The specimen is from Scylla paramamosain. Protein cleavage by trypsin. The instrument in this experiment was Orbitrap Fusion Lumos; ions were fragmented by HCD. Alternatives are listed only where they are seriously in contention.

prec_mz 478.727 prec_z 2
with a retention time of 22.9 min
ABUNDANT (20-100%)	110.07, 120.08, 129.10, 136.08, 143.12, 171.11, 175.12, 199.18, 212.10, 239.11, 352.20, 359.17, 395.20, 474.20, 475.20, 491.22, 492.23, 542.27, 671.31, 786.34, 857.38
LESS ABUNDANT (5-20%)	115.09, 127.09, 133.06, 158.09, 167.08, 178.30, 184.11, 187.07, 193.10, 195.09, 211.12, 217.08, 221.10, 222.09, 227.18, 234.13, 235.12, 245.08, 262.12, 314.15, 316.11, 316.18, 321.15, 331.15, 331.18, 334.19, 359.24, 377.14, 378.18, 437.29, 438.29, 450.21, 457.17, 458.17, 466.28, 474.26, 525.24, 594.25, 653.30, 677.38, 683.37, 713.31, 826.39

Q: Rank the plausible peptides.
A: VADEFGYR
Est. probability: 99%
Not ruled out: none

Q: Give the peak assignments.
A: y1+ 175.12, y3+ 395.20, y4+ 542.27, y5+ 671.31, y6+ 786.34, y7+ 857.38, b2+ 171.11, y1-NH3+ 158.09, y2-NH3+ 321.15, y3-NH3+ 378.18, y4-NH3+ 525.24, y5-H2O+ 653.30, a2+ 143.12, internal AD 187.07, internal DE-CO 217.08, internal DE 245.08, internal ADE 316.11, imm(F) 120.08, imm(Y) 136.08

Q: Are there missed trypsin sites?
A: No missed cleavages.

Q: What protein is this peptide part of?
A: Uncharacterized protein (O3P69_011493, A0AAW0T5Q8), residues 64 to 71.

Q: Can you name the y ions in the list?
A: y1, y3, y4, y5, y6 and y7.

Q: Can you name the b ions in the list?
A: b2.